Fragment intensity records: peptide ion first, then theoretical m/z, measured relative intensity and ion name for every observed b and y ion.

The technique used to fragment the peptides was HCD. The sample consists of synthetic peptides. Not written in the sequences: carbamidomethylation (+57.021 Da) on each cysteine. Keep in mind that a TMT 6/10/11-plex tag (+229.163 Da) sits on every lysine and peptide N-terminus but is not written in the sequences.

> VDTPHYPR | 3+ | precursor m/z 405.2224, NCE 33
175.119 34 y(1)
272.172 45 y(2)
286.651 36 y(4) 2+
329.239 17 b(1)
335.177 19 y(5) 2+
385.701 4 y(6) 2+
390.216 8 b(5) 2+
435.235 77 y(3)
444.266 100 b(2)
471.748 1 b(6) 2+
545.313 100 b(3)
572.294 63 y(4)
642.366 4 b(4)
669.347 17 y(5)
770.394 3 y(6)
779.425 3 b(5)
885.421 4 y(7)

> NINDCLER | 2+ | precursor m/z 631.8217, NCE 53
175.119 87 y(1)
304.162 8 y(2)
344.213 100 b(1)
417.246 4 y(3)
457.297 26 b(2)
571.340 17 b(3)
577.276 19 y(4)
686.367 30 b(4)
692.303 2 y(5)
806.346 1 y(6)
846.398 2 b(5)

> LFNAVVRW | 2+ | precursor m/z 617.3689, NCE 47
205.097 4 y(1)
343.254 32 b(1)
361.198 6 y(2)
446.245 6 y(7) 2+
460.267 3 y(3)
490.323 33 b(2)
515.324 1 b(7) 2+
559.335 6 y(4)
604.366 100 b(3)
630.372 5 y(5)
675.403 87 b(4)
744.415 5 y(6)
774.471 23 b(5)
873.540 8 b(6)

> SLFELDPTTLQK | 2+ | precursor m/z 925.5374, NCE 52
317.202 100 b(1)
376.276 18 y(1)
430.286 47 b(2)
504.334 9 y(2)
577.355 26 b(3)
617.418 4 y(3)
706.397 22 b(4)
718.466 2 y(4)
819.481 2 b(5)
934.508 6 b(6)

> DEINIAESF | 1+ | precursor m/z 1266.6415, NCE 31
345.197 13 b(1)
474.240 41 b(2)
587.324 30 b(3)
701.367 100 b(4)
814.451 52 b(5)
885.488 41 b(6)
1014.531 36 b(7)
1101.562 10 b(8)